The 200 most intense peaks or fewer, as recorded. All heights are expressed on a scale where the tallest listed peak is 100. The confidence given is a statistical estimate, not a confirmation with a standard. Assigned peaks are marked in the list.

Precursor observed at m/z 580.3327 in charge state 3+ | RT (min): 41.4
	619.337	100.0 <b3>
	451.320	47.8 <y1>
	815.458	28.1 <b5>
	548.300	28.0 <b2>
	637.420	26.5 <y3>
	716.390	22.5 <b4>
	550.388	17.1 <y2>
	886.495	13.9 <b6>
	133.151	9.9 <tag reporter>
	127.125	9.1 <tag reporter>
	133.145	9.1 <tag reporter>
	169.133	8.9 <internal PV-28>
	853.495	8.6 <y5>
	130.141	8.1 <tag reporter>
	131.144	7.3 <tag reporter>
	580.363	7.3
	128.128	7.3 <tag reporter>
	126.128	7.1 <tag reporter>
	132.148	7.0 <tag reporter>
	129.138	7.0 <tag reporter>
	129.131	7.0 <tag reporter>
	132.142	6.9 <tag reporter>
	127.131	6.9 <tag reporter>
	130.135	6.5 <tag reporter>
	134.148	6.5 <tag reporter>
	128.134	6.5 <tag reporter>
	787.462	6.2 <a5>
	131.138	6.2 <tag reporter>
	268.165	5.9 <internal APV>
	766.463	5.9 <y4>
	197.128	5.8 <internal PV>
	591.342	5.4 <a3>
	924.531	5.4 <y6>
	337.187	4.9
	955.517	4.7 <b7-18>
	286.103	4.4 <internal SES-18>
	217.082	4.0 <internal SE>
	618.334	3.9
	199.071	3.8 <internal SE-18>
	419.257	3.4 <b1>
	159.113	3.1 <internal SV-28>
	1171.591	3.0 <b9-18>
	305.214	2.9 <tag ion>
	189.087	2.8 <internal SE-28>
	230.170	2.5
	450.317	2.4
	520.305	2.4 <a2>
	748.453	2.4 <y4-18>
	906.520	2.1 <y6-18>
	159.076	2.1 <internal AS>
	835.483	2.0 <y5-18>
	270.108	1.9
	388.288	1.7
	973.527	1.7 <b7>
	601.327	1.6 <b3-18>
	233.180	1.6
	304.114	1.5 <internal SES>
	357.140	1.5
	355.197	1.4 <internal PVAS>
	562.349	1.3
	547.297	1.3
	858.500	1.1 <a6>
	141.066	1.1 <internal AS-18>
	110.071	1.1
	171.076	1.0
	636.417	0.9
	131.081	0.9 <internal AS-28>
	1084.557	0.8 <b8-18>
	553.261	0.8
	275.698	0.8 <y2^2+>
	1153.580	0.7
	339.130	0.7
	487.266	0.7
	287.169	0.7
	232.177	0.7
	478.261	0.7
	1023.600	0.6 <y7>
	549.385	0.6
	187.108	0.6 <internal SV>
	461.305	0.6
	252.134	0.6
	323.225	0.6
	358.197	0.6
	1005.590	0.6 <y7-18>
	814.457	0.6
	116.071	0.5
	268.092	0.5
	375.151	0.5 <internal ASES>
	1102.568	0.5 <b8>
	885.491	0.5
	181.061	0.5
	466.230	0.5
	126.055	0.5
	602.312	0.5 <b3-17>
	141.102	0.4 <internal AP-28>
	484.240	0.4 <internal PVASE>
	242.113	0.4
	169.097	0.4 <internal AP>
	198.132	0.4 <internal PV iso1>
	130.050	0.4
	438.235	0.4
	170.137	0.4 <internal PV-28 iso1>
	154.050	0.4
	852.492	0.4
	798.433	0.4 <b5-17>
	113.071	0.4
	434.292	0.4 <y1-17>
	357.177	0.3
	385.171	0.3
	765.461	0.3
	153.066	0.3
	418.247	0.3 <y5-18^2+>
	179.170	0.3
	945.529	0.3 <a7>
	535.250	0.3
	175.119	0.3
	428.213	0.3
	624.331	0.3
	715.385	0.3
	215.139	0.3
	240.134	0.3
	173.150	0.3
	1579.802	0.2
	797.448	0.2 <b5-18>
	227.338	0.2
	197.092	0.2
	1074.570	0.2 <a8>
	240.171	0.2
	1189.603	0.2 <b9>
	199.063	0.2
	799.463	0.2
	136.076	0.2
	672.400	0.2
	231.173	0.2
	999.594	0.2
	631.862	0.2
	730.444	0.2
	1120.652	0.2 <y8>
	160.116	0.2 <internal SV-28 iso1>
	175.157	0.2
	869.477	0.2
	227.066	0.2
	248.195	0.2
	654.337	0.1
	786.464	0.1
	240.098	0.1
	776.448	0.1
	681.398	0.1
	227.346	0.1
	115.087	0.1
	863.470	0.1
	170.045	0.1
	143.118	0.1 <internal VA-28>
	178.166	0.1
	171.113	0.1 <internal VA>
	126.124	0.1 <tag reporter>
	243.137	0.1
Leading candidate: [+304.2071]-NEAPVASESVK[+304.2071] 0.99
Mods: a TMTpro tag on the N-terminus and a TMTpro tag on K11 | Elemental formula: C63[13C]14H129N15[15N]4O25 | Mass error: +0.3 ppm | Protein match: Microtubule-associated protein 6 (Map6, Q63560) | Residues: 802-812 | Precursor neutral mass: 1737.976 Da

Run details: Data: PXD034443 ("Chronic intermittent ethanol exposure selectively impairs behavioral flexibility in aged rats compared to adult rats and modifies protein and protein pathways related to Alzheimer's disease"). This one is from Rattus norvegicus. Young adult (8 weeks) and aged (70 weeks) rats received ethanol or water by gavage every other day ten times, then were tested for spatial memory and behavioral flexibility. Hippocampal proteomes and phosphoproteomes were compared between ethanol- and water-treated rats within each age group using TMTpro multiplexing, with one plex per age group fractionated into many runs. Sample conditions: material: hippocampus; time: young adult (8 weeks old at start); tmt mix: ethanol gavage and water gavage rats; fraction: 18. The proteins were cleaved with trypsin. The spectra were recorded on Q Exactive HF.